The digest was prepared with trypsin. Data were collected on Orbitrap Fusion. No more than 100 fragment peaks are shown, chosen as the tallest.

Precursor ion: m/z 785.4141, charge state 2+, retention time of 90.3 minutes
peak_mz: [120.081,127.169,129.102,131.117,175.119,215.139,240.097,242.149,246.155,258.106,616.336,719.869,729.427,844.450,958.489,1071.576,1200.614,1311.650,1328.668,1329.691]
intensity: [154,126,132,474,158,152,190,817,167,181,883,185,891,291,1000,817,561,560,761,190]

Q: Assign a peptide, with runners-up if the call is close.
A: LQQELNDIGAEIAR (confidence 99%)

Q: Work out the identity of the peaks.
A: 958.489 is y9, 729.427 is y7, 616.336 is y6, 1071.576 is y10, 242.149 is b2, 1328.668 is y12, 1200.614 is y11, 1311.650 is y12-NH3, 844.450 is y8, 240.097 is internal-QE-H2O, 719.869 is y13-H2O++, 258.106 is internal-QE, 246.155 is y2, 175.119 is y1